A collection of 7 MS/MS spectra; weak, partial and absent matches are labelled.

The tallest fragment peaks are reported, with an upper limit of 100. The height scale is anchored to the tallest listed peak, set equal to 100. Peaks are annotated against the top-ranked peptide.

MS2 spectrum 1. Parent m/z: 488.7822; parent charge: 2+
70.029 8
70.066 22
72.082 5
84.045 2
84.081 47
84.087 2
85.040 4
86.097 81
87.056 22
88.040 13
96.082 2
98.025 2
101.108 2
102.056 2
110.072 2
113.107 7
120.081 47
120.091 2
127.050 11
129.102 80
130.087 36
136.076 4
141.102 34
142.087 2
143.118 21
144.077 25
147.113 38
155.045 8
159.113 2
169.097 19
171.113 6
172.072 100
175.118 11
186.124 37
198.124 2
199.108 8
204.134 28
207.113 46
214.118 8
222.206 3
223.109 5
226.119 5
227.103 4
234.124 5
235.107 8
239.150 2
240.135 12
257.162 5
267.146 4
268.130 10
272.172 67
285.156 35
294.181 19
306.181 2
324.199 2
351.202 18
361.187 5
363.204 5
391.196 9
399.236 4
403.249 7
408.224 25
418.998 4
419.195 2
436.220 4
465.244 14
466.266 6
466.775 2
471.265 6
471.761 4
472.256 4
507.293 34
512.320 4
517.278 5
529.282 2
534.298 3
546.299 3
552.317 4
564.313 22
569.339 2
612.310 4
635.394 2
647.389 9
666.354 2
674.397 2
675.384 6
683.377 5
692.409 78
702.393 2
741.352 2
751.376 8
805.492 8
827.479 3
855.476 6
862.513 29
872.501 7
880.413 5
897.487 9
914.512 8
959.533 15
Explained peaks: 147.11 -> y1; 294.18 -> y2; 408.22 -> y3; 507.29 -> y4; 692.41 -> y5; 805.49 -> y6; 403.25 -> y6^2; 862.51 -> y7; 172.07 -> b2; 285.16 -> b3; 569.34 -> b5; 683.38 -> b6; 129.10 -> y1-H2O; 130.09 -> y1-NH3; 391.20 -> y3-NH3; 675.38 -> y5-NH3; 155.05 -> b2-NH3; 267.15 -> b3-H2O; 268.13 -> b3-NH3; 552.32 -> b5-NH3; 666.35 -> b6-NH3; 87.06 -> a1; 144.08 -> a2; 257.16 -> a3; 143.12 -> GI-CO internal; 171.11 -> GI internal; 186.12 -> VN-CO internal; 214.12 -> VN internal; 361.19 -> VNF internal; 399.24 -> K[Carbamidomethyl]VN internal; 512.32 -> IK[Carbamidomethyl]VN internal; 546.30 -> K[Carbamidomethyl]VNF internal; 72.08 -> imm V; 84.08 -> imm K-NH3; 86.10 -> imm L/I; 101.11 -> imm K; 120.08 -> imm F
Best candidate: NGIK[Carbamidomethyl]VNFK - 70%

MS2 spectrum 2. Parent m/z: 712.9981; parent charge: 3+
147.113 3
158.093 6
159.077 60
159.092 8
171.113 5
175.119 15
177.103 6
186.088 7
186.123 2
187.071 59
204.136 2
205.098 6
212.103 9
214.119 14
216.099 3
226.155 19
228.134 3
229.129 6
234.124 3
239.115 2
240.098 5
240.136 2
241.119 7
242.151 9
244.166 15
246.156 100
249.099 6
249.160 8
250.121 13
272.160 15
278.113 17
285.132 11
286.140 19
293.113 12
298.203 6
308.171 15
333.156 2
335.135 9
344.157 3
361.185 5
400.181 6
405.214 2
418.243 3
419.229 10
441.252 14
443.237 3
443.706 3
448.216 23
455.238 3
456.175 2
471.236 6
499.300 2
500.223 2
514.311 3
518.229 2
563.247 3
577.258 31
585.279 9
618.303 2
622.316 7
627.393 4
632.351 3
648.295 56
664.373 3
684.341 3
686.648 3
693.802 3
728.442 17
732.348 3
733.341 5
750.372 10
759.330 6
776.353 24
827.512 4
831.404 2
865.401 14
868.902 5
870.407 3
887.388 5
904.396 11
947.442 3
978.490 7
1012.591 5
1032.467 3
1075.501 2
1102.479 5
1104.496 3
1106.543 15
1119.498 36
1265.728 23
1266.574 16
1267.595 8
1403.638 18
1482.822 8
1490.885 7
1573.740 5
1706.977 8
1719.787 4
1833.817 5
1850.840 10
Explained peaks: 175.12 -> y1; 246.16 -> y2; 361.19 -> y3; 448.22 -> y4; 577.26 -> y5; 648.30 -> y6; 776.35 -> y7; 1032.47 -> y9; 1119.50 -> y10; 1266.57 -> y11; 1403.64 -> y12; 1573.74 -> y14; 868.90 -> y15^2; 1850.84 -> y16; 187.07 -> b2; 286.14 -> b3; 400.18 -> b4; 563.25 -> b5; 733.34 -> b7; 870.41 -> b8; 1104.50 -> b10; 158.09 -> y1-NH3; 229.13 -> y2-NH3; 344.16 -> y3-NH3; 216.10 -> y4-NH3^2; 759.33 -> y7-NH3; 887.39 -> y8-NH3; 443.71 -> y8-H2O^2; 1102.48 -> y10-NH3; 693.80 -> y12-NH3^2; 1719.79 -> y15-NH3; 1833.82 -> y16-NH3; 159.08 -> a2; 171.11 -> AV internal; 186.12 -> VN-CO internal; 214.12 -> VN internal; 250.12 -> NY-CO internal; 278.11 -> NY internal; 285.13 -> HF internal; 308.17 -> GLH internal; 335.14 -> NYG internal; 455.24 -> GLHF internal; 471.24 -> YGLH internal; 500.22 -> HFSQ internal
Best candidate: DAVNYGLHFSQQQAESDAR picked at isotope +1 - 99%
Modifications: none | Calculated monoisotopic mass: 2134.9668 Da | Matched intensity: 64%

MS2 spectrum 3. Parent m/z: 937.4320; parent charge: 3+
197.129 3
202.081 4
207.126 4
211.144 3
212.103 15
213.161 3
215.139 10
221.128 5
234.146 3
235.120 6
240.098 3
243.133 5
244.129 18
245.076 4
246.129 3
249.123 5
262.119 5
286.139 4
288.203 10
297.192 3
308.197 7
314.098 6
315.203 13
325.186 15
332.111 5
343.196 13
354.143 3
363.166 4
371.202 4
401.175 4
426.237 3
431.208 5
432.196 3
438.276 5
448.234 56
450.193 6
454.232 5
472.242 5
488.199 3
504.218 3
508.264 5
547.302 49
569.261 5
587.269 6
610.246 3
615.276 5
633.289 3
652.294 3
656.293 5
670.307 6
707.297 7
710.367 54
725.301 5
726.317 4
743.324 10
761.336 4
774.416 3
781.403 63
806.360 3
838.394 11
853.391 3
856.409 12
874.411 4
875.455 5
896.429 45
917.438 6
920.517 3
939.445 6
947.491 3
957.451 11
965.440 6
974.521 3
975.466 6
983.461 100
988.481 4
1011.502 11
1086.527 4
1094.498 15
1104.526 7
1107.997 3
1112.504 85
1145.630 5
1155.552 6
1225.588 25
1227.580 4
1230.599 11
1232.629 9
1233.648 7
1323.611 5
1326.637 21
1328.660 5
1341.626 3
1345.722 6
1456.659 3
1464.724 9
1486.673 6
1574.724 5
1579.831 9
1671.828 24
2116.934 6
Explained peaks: 288.20 -> y2; 448.23 -> y3; 547.30 -> y4; 710.37 -> y5; 781.40 -> y6; 896.43 -> y7; 983.46 -> y8; 1112.50 -> y9; 1225.59 -> y10; 1326.64 -> y11; 1486.67 -> y12; 244.13 -> b3; 343.20 -> b4; 472.24 -> b5; 587.27 -> b6; 761.34 -> b8; 874.41 -> b9; 975.47 -> b10; 1323.61 -> b13; 431.21 -> y3-NH3; 1094.50 -> y9-H2O; 325.19 -> b4-H2O; 454.23 -> b5-H2O; 569.26 -> b6-H2O; 656.29 -> b7-H2O; 743.32 -> b8-H2O; 856.41 -> b9-H2O; 957.45 -> b10-H2O; 1104.53 -> b11-H2O; 315.20 -> a4; 197.13 -> IT-H2O internal; 202.08 -> NS internal; 215.14 -> IT internal; 221.13 -> TF-CO internal; 243.13 -> LE internal; 245.08 -> ED internal; 249.12 -> TF internal; 262.12 -> FN internal; 286.14 -> GVE internal; 314.10 -> EDS-H2O internal; 332.11 -> EDS internal; 363.17 -> TFN internal
Best candidate: SVGVEDSSITFNSC[Carbamidomethyl]TLESDAYVC[Carbamidomethyl]IR picked at isotope +1 - 99%
Modifications: carbamidomethylation on C14 and carbamidomethylation on C23 | Calculated monoisotopic mass: 2808.2582 Da | Matched intensity: 70%

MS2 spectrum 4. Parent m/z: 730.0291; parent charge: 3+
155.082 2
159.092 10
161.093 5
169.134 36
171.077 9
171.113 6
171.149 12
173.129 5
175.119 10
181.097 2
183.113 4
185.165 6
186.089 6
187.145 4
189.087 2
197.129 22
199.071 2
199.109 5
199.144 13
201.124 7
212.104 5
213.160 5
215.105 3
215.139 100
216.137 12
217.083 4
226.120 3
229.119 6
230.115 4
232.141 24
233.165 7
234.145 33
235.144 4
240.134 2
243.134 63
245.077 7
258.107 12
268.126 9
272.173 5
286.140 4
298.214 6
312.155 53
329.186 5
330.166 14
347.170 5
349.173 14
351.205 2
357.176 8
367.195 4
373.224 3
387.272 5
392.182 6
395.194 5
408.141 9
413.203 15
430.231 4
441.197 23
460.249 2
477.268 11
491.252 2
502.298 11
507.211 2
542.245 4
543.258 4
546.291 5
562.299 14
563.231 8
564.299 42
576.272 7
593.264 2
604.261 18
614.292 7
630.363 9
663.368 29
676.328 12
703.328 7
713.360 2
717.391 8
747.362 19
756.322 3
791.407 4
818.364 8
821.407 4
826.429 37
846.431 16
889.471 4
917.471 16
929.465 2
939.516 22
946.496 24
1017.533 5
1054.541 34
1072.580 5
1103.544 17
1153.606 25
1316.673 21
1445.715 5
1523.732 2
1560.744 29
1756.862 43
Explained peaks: 234.15 -> y2; 349.17 -> y3; 477.27 -> y4; 564.30 -> y5; 663.37 -> y6; 826.43 -> y7; 939.52 -> y8; 1054.54 -> y9; 1153.61 -> y10; 1316.67 -> y11; 1445.72 -> y12; 1560.74 -> y13; 1756.86 -> y15; 929.47 -> y16^2; 243.13 -> b2; 330.17 -> b3; 216.14 -> y2-H2O; 546.29 -> y5-H2O; 821.41 -> y14-H2O^2; 312.16 -> b3-H2O; 413.20 -> b4-H2O; 215.14 -> a2; 161.09 -> ST-CO internal; 169.13 -> PV-CO internal; 171.08 -> ST-H2O internal; 171.11 -> TP-CO internal; 181.10 -> TP-H2O internal; 189.09 -> ST internal; 197.13 -> PV internal; 199.07 -> ES-H2O internal; 199.11 -> TP internal; 201.12 -> DL-CO internal; 215.11 -> VD internal; 217.08 -> ES internal; 229.12 -> DL internal; 245.08 -> DE internal; 286.14 -> STP internal; 392.18 -> EYV internal; 408.14 -> DEY internal; 430.23 -> VSKD internal; 441.20 -> PVDE internal; 491.25 -> YVDL internal; 507.21 -> VDEY internal; 604.26 -> PVDEY internal; 703.33 -> PVDEYV internal
Best candidate: LESTPVDEYVDLYVSKDSK picked at isotope +1 - 99%
Modifications: none | Calculated monoisotopic mass: 2186.0631 Da | Matched intensity: 66%

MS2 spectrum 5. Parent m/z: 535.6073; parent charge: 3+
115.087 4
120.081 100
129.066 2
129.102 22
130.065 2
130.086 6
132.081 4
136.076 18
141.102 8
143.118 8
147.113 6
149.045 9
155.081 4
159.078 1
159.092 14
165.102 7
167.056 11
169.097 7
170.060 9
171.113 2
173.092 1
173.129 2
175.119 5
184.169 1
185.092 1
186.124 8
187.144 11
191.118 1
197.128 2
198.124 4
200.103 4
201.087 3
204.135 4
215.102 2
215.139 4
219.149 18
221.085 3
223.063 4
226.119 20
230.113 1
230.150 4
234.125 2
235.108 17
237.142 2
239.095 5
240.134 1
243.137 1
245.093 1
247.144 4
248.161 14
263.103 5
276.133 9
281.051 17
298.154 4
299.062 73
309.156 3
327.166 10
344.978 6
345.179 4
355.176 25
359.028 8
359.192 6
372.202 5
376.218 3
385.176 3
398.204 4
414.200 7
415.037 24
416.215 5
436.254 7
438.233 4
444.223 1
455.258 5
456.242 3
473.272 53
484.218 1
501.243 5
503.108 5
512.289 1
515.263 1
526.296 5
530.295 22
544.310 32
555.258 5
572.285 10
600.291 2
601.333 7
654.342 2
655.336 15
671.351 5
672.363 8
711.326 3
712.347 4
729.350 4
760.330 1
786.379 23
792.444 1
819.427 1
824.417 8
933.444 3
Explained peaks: 147.11 -> y1; 248.16 -> y2; 376.22 -> y3; 473.27 -> y4; 237.14 -> y4^2; 544.31 -> y5; 672.36 -> y6; 819.43 -> y7; 372.20 -> b2; 501.24 -> b3; 572.29 -> b4; 671.35 -> b5; 786.38 -> b6; 933.44 -> b7; 129.10 -> y1-H2O; 130.09 -> y1-NH3; 230.15 -> y2-H2O; 359.19 -> y3-NH3; 455.26 -> y4-H2O; 456.24 -> y4-NH3; 526.30 -> y5-H2O; 655.34 -> y6-NH3; 355.18 -> b2-NH3; 484.22 -> b3-NH3; 555.26 -> b4-NH3; 385.18 -> b6-NH3^2; 141.10 -> AP-CO internal; 143.12 -> AV-CO internal; 169.10 -> AP internal; 171.11 -> AV internal; 173.09 -> EA-CO internal; 198.12 -> PQ-CO internal; 200.10 -> QA internal; 201.09 -> EA internal; 215.10 -> VD internal; 226.12 -> PQ internal; 230.11 -> QT internal; 235.11 -> DF-CO internal; 263.10 -> DF internal; 276.13 -> FQ internal; 309.16 -> PQT-H2O internal; 327.17 -> PQT internal; 398.20 -> APQT internal; 444.22 -> FQAP internal; 120.08 -> imm F; 159.09 -> imm W
Best candidate: [Carbamidomethyl]-WKEAVDFQAPQTK - 45%; alternatively WK[Carbamidomethyl]EAVDFQAPQTK - 25%
The peaks do not settle the modification site.

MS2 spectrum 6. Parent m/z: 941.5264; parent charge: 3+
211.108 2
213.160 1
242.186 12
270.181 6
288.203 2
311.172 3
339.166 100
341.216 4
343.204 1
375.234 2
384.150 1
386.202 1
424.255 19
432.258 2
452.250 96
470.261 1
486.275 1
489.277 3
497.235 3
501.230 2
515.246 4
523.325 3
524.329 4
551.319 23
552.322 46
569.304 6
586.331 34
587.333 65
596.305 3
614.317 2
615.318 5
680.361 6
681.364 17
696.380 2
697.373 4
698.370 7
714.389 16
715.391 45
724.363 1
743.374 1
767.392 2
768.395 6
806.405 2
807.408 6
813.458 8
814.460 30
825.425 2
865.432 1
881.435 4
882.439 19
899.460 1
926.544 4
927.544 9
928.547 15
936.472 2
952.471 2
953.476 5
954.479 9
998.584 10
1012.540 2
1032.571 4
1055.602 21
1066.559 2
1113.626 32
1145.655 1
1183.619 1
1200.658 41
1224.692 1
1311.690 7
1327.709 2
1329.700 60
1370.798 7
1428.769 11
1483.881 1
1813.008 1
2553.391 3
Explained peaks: 1032.57 -> y9; 1145.66 -> y10; 1370.80 -> y12; 1483.88 -> y13; 1813.01 -> y16; 2553.39 -> y24; 270.18 -> b2; 341.22 -> b3; 424.26 -> b4-H2O; 596.31 -> b6-NH3; 242.19 -> a2
Best candidate: [Carbamidomethyl]-IVATGNAQVVDVDIPKLPANDYILVK - 35%

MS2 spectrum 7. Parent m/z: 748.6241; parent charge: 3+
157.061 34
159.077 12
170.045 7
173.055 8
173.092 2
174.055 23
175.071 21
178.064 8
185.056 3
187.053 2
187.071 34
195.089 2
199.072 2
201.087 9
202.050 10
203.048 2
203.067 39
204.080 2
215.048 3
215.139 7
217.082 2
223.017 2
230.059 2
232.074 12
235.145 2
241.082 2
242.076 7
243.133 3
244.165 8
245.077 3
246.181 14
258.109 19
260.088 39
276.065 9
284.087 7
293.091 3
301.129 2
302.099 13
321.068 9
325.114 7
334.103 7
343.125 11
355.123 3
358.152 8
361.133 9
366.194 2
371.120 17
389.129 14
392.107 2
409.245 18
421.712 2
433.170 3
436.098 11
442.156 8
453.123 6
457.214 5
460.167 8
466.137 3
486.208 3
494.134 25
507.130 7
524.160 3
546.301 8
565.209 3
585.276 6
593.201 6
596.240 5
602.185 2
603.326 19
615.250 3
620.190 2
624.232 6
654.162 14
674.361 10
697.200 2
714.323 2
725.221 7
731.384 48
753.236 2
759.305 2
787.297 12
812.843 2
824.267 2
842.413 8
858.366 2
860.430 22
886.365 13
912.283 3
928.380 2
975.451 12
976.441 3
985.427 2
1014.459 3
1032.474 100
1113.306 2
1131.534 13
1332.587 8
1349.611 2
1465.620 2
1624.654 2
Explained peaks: 246.18 -> y2; 409.25 -> y3; 546.30 -> y4; 603.33 -> y5; 674.36 -> y6; 731.38 -> y7; 366.19 -> y7^2; 860.43 -> y8; 975.45 -> y9; 1032.47 -> y10; 1131.53 -> y11; 1349.61 -> y12; 1624.65 -> y14; 812.84 -> y14^2; 928.38 -> y16^2; 203.07 -> b2; 260.09 -> b3; 389.13 -> b4; 460.17 -> b5; 620.19 -> b6; 842.41 -> y8-H2O; 421.71 -> y8-H2O^2; 1014.46 -> y10-H2O; 1332.59 -> y12-NH3; 185.06 -> b2-H2O; 242.08 -> b3-H2O; 371.12 -> b4-H2O; 442.16 -> b5-H2O; 602.19 -> b6-H2O; 175.07 -> a2; 361.13 -> a4; 159.08 -> GE-CO internal; 173.06 -> DG internal; 173.09 -> EA-CO internal; 187.07 -> GE internal; 195.09 -> GH internal; 201.09 -> EA internal; 204.08 -> AC[Carbamidomethyl]-CO internal; 217.08 -> DE-CO internal; 232.07 -> AC[Carbamidomethyl] internal; 245.08 -> DE internal; 258.11 -> GEA internal; 276.07 -> C[Carbamidomethyl]D internal; 284.09 -> DGE-H2O internal; 301.13 -> HY internal; 302.10 -> DGE internal; 321.07 -> C[Carbamidomethyl]C[Carbamidomethyl] internal; 334.10 -> DW[Dioxidation] internal; 358.15 -> GHY internal; 392.11 -> AC[Carbamidomethyl]C[Carbamidomethyl] internal; 433.17 -> DW[Dioxidation]V internal; 436.10 -> C[Carbamidomethyl]C[Carbamidomethyl]D internal; 494.13 -> C[Carbamidomethyl]DW[Dioxidation] internal; 507.13 -> AC[Carbamidomethyl]C[Carbamidomethyl]D internal; 593.20 -> C[Carbamidomethyl]DW[Dioxidation]V internal; 654.16 -> C[Carbamidomethyl]C[Carbamidomethyl]DW[Dioxidation] internal
Best candidate: SDGEAC[Carbamidomethyl]C[Carbamidomethyl]DW[Dioxidation]VGDEGAGHYVK - 90%
Modifications: carbamidomethylation on C6, carbamidomethylation on C7 and dioxidation on W9 | Calculated monoisotopic mass: 2242.8532 Da | Matched intensity: 74%

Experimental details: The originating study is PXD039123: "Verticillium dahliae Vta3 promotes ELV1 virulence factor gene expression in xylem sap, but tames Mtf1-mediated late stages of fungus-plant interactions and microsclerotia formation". Sampled organism(s): Verticillium dahliae JR2. Mycelium grown 5 days in potato dextrose medium; protein extraction, GFP-Trap agarose pull-down, chloroform-methanol extraction, trypsin digest with RapiGest, StageTip cleanup; nanoLC-MS/MS on Q Exactive HF (HCD), MaxQuant/Perseus label-free analysis. The sample was digested using trypsin. MS instrument: Q Exactive HF. Peaks come from MaxQuant's processed lists, in which most multiply charged fragments are given as 1+.